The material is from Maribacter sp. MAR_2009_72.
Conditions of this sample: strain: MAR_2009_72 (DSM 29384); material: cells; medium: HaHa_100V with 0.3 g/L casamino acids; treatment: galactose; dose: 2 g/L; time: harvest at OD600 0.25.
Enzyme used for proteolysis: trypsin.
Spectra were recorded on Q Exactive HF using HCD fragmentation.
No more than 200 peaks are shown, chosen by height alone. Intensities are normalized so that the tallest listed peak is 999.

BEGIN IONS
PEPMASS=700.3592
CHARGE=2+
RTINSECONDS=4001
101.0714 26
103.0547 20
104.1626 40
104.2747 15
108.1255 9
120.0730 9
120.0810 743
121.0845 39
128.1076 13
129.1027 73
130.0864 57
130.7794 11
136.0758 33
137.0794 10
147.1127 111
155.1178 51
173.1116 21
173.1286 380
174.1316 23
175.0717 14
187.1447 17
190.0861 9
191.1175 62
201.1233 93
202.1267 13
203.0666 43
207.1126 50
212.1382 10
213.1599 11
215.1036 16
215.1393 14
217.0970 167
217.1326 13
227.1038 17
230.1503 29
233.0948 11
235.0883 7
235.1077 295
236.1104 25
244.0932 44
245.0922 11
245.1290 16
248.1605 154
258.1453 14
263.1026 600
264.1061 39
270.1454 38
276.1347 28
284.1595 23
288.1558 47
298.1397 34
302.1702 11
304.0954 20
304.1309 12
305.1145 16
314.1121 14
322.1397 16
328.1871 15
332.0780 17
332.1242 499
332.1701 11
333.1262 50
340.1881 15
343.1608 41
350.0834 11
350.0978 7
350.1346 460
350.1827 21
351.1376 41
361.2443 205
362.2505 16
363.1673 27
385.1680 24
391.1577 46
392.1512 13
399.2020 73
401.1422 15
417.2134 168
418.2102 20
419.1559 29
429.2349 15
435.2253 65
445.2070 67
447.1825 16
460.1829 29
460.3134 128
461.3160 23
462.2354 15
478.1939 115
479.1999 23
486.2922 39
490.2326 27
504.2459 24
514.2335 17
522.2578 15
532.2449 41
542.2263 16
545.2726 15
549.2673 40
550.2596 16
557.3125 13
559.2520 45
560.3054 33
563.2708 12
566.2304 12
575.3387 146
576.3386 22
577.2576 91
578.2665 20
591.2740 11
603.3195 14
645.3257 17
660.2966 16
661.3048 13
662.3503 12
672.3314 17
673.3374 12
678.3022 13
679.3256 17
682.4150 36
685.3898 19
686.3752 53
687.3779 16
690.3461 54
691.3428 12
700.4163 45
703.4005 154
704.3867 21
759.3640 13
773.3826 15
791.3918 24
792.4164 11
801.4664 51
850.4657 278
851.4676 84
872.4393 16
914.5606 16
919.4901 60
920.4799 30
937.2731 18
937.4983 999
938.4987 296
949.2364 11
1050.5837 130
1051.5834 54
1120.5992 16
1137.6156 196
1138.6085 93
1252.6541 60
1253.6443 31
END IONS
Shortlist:
  FDSISFQDVLTK | almost certain
Modifications: none
Formula: C64H98N14O21
Calculated mass: 1398.7031 Da
Share of listed intensity explained: 76%
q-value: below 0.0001
Measured neutral mass: 1398.704 Da
Ion assignments: y1 (147.1127), y2 (248.1605), y3 (361.2443), y4 (460.3134), y5 (575.3387), y6 (703.4005), y7 (850.4657), y8 (937.4983), y9 (1050.5837), y10 (1137.6156), b2 (263.1026), b3 (350.1346), y1-H2O (129.1027), y1-NH3 (130.0864), y2-H2O (230.1503), y6-H2O (685.3898), y6-NH3 (686.3752), y8-H2O (919.4901), y8-NH3 (920.4799), y10-H2O(2+) (560.3054), b2-H2O (245.0922), b3-H2O (332.1242), b4-H2O (445.2070), b5-H2O (532.2449), a2 (235.1077), a3 (322.1397), int(SI-CO) (173.1286), int(DS-CO) (175.0717), int(LT-CO) (187.1447), int(SI) (201.1233), int(DS) (203.0666), int(VL) (213.1599), int(DV) (215.1036), int(LT) (215.1393), int(QD) (244.0932), int(SIS-H2O) (270.1454), int(FQ) (276.1347), int(SIS) (288.1558), int(DVL) (328.1871), int(QDV) (343.1608), int(SFQ) (363.1673), int(DVLT) (429.2349), int(SISF) (435.2253), int(SFQD) (478.1939), int(FQDV) (490.2326), imm Q (101.0714), imm F (120.0810), imm F isotope (121.0845), int(SI-CO) isotope (174.1316), int(SI) isotope (202.1267), a2 isotope (236.1104), b2 isotope (264.1061), b3-H2O isotope (333.1262), b3 isotope (351.1376), y3 isotope (362.2505), y4 isotope (461.3160), int(SFQD) isotope (479.1999), y5 isotope (576.3386), y6-NH3 isotope (687.3779), y7 isotope (851.4676), y8 isotope (938.4987), y9 isotope (1051.5834)
Probable second peptide in the scan: TSLMVGIQDNQITLTPIEK (3+, m/z 701.05): b3 (302.1702), y4 (486.2922), y7 (801.4664), y8 (914.5606)